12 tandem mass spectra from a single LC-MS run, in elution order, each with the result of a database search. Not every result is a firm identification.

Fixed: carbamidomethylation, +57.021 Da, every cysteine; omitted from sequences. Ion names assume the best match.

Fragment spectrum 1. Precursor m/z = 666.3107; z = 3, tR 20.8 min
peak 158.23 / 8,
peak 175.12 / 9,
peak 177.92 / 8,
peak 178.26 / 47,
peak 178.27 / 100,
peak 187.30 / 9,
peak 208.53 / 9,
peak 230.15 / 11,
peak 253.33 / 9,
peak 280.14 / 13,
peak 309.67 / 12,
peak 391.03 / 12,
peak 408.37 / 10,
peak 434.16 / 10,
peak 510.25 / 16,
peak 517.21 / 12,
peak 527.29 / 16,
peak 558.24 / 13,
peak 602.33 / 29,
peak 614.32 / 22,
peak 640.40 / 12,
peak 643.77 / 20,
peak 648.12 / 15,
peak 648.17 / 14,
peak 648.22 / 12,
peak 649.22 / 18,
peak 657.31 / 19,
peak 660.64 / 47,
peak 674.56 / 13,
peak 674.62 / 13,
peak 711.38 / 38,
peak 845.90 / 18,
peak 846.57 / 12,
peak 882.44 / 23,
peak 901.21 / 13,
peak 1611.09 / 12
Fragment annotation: 175.12: y1 +R | 527.29: y5 | 614.32: y6 +S | 711.38: y7 +P | 882.44: y9 +GN | 510.25: y10++ +H | 558.24: b10++ | 643.77: b12++ +GN | 280.14: a3 | 660.64: parent-NH3+++
Possible identities:
- (ac)-AGHTQQPSEHGNPSPAPSR [90%]
PTMs: acetylation on the N-terminus
Explained intensity: 32%
Precursor neutral mass: 1995.910 Da
Residues the ladder does not order: A1-E9, G11-N12, P15-S18

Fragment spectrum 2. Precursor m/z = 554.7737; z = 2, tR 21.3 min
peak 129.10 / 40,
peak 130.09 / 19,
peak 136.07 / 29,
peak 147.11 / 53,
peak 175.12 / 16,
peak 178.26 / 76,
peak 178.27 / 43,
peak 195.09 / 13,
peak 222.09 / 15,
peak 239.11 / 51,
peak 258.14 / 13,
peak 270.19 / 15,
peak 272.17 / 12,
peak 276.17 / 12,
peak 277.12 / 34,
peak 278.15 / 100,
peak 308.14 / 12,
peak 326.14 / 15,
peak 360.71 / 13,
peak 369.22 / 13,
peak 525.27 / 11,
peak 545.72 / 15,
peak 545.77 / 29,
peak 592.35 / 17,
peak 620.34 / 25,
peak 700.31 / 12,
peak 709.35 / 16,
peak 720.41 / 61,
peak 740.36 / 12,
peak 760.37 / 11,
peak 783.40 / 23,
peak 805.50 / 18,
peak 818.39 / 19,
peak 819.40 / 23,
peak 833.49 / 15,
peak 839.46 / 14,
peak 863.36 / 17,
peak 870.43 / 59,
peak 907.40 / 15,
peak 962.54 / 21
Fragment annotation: 147.11: y1 +K | 620.34: y5 | 783.40: y6 +Y | 870.43: y7 +S | 239.11: b2 +TH | 326.14: b3 +S | 700.31: b6 +YPN | 863.36: b7 +Y | 129.10: y1-H2O | 130.09: y1-NH3 | 308.14: b3-H2O | 545.77: parent-H2O++ | 136.07: Y immonium
Possible identities:
- THSYPNYVK [99%]
PTMs: none
Explained intensity: 37%
Precursor neutral mass: 1107.533 Da
Residues the ladder does not order: T1-H2, P5-N6

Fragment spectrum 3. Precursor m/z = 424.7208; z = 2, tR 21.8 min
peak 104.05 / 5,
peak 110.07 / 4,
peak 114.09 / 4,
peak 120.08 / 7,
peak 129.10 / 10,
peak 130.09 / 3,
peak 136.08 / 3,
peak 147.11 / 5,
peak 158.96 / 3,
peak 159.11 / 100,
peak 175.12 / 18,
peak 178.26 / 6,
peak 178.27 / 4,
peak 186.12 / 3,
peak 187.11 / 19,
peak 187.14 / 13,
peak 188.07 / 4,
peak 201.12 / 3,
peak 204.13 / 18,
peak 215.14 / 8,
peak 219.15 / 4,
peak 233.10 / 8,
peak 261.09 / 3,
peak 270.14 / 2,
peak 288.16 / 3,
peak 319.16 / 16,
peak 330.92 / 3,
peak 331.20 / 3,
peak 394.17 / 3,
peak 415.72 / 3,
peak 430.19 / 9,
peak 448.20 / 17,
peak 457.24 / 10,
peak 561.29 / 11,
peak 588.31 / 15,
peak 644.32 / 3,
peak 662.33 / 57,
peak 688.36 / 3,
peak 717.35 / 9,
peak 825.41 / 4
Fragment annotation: 147.11: y1 +K | 204.13: y2 +G | 319.16: y3 +D | 448.20: y4 +E | 561.29: y5 +L | 662.33: y6 +T | 187.11: b2 +SV | 288.16: b3 +T | 129.10: y1-H2O | 130.09: y1-NH3 | 186.12: y2-H2O | 430.19: y4-H2O | 644.32: y6-H2O | 270.14: b3-H2O | 159.11: a2 | 415.72: parent-H2O++ | 187.14: internal TL-CO | 201.12: internal VT | 215.14: internal TL
Possible identities:
- SVTLEDGK [99%]
PTMs: none
Explained intensity: 71%
Precursor neutral mass: 847.427 Da
Residues the ladder does not order: S1-V2

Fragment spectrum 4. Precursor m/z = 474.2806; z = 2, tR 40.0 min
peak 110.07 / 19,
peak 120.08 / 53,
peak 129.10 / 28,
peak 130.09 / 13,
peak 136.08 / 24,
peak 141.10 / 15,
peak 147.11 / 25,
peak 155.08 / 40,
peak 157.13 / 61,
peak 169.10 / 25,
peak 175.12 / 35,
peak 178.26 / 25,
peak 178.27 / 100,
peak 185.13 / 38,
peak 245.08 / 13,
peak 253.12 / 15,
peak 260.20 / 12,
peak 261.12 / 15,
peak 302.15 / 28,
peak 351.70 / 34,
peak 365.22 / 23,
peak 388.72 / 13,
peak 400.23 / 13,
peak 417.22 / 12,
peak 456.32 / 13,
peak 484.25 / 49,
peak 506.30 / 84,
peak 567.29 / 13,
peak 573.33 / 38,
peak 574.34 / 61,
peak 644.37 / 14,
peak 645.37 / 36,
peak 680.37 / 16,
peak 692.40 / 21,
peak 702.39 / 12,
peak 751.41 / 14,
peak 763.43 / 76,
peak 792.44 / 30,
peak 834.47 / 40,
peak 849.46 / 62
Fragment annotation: 147.11: y1 +K | 506.30: y4 +PYV | 692.40: y6 +SV | 763.43: y7 +A | 834.47: y8 +A | 185.13: b2 +LA | 129.10: y1-H2O | 130.09: y1-NH3 | 157.13: a2 | 136.08: Y immonium
Possible identities:
- LAASVPYVK [99%]
PTMs: none
Explained intensity: 33%
Precursor neutral mass: 946.547 Da
Residues the ladder does not order: S4-V5, P6-V8

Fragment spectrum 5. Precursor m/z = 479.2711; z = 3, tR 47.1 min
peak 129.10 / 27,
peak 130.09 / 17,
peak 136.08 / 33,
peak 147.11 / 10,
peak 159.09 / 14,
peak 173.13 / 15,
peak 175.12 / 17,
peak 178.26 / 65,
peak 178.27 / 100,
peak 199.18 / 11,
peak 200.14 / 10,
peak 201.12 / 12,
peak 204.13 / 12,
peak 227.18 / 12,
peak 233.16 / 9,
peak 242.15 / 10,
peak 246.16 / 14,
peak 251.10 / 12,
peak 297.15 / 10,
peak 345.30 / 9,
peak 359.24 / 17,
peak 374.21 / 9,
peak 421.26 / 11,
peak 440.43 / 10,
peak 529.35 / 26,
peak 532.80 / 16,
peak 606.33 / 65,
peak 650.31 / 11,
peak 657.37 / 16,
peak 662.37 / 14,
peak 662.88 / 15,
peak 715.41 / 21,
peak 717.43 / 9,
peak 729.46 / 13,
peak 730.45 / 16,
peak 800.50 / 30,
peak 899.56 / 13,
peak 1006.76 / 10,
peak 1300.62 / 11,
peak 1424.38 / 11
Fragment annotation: 175.12: y1 +R | 246.16: y2 +A | 359.24: y3 +L | 529.35: y5 +GL | 729.46: y7 +SL | 800.50: y8 +A | 899.56: y9 +V | 200.14: a2
Possible identities:
- LNDGHVASLGLLAR [99%]
PTMs: none
Explained intensity: 18%
Precursor neutral mass: 1434.791 Da
Residues the ladder does not order: L1-H5, S8-L9, G10-L11

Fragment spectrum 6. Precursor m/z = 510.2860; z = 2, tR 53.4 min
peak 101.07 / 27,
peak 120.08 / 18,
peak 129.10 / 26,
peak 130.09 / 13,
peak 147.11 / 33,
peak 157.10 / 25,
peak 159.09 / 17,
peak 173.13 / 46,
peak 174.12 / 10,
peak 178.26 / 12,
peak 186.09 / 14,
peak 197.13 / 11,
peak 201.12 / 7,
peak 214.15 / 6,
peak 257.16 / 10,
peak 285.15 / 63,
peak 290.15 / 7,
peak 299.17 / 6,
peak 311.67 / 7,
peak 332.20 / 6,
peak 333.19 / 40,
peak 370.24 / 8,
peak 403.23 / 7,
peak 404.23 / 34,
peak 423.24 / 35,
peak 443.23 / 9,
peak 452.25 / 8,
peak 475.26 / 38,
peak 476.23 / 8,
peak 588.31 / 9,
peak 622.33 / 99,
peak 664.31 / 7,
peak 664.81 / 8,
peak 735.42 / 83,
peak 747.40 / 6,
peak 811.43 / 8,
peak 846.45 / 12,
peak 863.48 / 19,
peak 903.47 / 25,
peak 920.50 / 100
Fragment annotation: 147.11: y1 +K | 333.19: y2 +W | 404.23: y3 +A | 475.26: y4 +A | 622.33: y5 +F | 311.67: y5++ | 735.42: y6 +I | 863.48: y7 +Q | 920.50: y8 +G | 157.10: b2 +VG | 285.15: b3 +Q | 130.09: y1-NH3 | 846.45: y7-NH3 | 903.47: y8-NH3 | 129.10: a2 | 257.16: a3 | 186.09: internal GQ | 290.15: internal FAA | 299.17: internal GQI | 332.20: internal IFA | 403.23: internal IFAA | 476.23: internal FAAW | 101.07: Q immonium | 120.08: F immonium | 159.09: W immonium
Possible identities:
- VGQIFAAWK [70%]
- VGQLFAAWK [30%]
Mass alone cannot separate the I and L versions.
Precursor neutral mass: 1018.557 Da

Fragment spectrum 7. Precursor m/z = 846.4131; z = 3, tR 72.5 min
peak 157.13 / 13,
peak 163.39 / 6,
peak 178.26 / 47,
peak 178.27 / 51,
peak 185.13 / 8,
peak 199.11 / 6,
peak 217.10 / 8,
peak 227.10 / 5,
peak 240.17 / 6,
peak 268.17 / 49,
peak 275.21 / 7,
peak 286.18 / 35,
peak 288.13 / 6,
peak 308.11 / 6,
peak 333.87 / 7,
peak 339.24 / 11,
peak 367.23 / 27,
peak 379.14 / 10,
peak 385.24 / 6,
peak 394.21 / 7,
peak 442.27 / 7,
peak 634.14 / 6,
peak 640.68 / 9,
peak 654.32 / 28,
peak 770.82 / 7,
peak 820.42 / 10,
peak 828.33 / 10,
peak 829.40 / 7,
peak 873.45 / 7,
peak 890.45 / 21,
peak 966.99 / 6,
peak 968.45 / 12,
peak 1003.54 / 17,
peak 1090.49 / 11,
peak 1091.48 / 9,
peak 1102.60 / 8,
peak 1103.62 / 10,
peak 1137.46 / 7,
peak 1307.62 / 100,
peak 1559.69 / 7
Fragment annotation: 275.21: y2 +KK | 890.45: y8 | 1003.54: y9 +L | 1102.60: y10 +V | 873.45: y16++ | 308.11: b2 +FC | 379.14: b3 +A
Possible identities:
- FCALNWEEQSAVVLATVDNDKK [90%]
PTMs: only the fixed ones
Explained intensity: 12%
Precursor neutral mass: 2536.217 Da
Residues the ladder does not order: F1-C2, L4-W6, E7-V12, A15-D20
Apparently also in the isolation window: ALTVPELTQQMFDAK [z=2] - 185.13: b2 | 286.18: b3 | 385.24: b4 | 968.45: y8 | 1307.62: y11

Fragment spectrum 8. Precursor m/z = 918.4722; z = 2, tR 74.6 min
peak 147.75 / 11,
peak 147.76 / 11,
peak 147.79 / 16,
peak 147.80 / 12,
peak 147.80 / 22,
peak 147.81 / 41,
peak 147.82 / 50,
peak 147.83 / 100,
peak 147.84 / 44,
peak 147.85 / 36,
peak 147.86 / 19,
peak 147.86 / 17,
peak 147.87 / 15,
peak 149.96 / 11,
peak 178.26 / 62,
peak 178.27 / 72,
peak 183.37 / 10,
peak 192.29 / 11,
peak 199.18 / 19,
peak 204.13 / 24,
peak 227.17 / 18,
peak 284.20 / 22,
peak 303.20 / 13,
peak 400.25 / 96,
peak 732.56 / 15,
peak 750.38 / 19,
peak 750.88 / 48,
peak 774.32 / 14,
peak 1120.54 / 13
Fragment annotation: 204.13: y2 +GK | 303.20: y3 +V | 400.25: y4 +P | 227.17: b2 +IL | 284.20: b3 +G | 199.18: a2
Possible identities:
- ILGLGDLGCYGM(ox)GIPVGK [90%]
PTMs: oxidation on M12
Explained intensity: 22%
Precursor neutral mass: 1834.930 Da
Residues the ladder does not order: L4-I14, G17-K18

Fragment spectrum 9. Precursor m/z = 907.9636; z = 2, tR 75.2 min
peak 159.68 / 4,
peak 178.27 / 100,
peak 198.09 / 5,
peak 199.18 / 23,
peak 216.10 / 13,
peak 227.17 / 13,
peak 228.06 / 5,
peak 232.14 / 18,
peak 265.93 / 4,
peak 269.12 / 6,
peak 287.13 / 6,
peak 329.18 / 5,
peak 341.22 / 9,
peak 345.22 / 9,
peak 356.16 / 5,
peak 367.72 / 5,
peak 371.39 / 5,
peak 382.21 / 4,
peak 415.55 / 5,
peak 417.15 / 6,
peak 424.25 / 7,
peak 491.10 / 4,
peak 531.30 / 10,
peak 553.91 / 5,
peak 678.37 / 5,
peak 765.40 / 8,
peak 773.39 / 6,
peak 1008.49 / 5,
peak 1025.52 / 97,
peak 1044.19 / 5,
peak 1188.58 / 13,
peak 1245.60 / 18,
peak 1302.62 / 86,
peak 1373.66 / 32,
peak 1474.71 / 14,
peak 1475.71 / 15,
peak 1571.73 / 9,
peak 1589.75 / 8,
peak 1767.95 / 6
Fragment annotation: 232.14: y2 +GR | 345.22: y3 +I | 531.30: y4 +W | 678.37: y5 +F | 765.40: y6 +S | 1025.52: y8 +PY | 1188.58: y9 +Y | 1245.60: y10 +G | 1302.62: y11 +G | 1373.66: y12 +A | 1474.71: y13 +T | 227.17: b2 +LL | 341.22: b3 +N | 1008.49: y8-NH3 | 1571.73: y14-NH3 | 424.25: b4-H2O | 199.18: a2 | 198.09: internal NT-H2O | 216.10: internal NT | 269.12: internal NTA-H2O | 287.13: internal NTA | 329.18: internal LNT | 1475.71: y13 13C
Possible identities:
- LLNTAGGYPYSFWIGR [99%]
PTMs: none
Explained intensity: 71%
Precursor neutral mass: 1813.913 Da
Residues the ladder does not order: P9-Y10, G15-R16

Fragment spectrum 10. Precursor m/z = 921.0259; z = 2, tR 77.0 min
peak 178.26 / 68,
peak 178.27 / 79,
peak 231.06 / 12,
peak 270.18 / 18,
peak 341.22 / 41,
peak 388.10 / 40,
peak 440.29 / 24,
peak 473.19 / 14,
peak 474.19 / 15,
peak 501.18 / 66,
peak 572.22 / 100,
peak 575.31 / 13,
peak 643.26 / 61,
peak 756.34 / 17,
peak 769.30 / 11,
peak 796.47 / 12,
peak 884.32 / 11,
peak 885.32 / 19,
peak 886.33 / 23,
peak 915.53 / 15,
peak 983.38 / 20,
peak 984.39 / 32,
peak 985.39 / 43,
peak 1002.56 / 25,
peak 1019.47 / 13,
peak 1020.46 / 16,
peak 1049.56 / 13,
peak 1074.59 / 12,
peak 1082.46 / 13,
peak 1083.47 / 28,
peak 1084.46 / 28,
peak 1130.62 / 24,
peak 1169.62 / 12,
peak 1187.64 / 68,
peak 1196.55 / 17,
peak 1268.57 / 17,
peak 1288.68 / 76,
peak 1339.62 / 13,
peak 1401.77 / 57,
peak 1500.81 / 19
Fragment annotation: 575.31: y5 | 915.53: y9 | 1002.56: y10 +S | 1130.62: y12 +GA | 1187.64: y13 +G | 1288.68: y14 +T | 1401.77: y15 +I | 270.18: b3 +GLV | 341.22: b4 +A | 440.29: b5 +V | 1169.62: y13-H2O
Possible identities:
- GLVAVITGGASGLGLVTAER [90%]
PTMs: none
Explained intensity: 31%
Precursor neutral mass: 1840.037 Da
Residues the ladder does not order: G1-V3, G9-A10, G12-L15, V16-R20

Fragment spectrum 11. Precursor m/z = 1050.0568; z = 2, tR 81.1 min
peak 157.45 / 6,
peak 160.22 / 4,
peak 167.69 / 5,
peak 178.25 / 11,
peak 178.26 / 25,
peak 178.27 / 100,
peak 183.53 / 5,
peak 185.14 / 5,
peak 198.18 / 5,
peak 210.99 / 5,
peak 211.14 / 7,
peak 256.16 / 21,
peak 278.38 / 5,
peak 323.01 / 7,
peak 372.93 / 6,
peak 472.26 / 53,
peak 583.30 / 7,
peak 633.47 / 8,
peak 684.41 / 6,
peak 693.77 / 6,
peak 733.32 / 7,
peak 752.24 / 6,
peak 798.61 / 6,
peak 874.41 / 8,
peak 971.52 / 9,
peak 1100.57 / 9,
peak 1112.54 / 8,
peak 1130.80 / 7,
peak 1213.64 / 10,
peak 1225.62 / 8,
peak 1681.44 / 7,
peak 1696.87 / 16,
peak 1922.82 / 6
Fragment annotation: 472.26: y4 | 684.41: y6 +VI | 971.52: y9 +TGE | 1100.57: y10 +E | 1213.64: y11 +L | 1696.87: y16 | 256.16: b3 +AAI
Possible identities:
- AAIFPGDTILETGEVIPPMK [90%]
PTMs: none
Explained intensity: 31%
Precursor neutral mass: 2098.099 Da
Residues the ladder does not order: A1-I3, P5-I9, T12-E14, V15-I16, P17-K20

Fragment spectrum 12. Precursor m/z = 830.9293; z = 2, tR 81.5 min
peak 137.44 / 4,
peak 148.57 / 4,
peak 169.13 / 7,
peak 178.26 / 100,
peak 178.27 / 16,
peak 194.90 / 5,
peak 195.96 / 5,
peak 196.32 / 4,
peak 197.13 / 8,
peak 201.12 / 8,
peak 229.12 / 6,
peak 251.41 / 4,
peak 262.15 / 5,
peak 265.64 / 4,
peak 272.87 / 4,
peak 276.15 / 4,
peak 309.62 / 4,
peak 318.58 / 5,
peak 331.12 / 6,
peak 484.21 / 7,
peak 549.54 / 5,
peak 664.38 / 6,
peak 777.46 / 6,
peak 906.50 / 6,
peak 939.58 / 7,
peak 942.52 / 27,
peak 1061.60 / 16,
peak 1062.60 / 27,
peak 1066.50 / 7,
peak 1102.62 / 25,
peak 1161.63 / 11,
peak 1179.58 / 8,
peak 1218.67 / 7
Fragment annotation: 664.38: y6 | 777.46: y7 +L | 906.50: y8 +E | 1102.62: y10 +PV | 229.12: b2 +DL | 201.12: a2
Possible identities:
- DLSQDPVELATFGLR [90%]
PTMs: none
Explained intensity: 16%
Precursor neutral mass: 1659.844 Da
Residues the ladder does not order: D1-L2, S3-D5, P6-V7, A10-R15

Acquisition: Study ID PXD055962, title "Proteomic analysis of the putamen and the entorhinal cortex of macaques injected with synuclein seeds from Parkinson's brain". Sample details: organism: Papio (baboon). The proteins underwent trypsin digestion. Acquired on Orbitrap Fusion Lumos with HCD.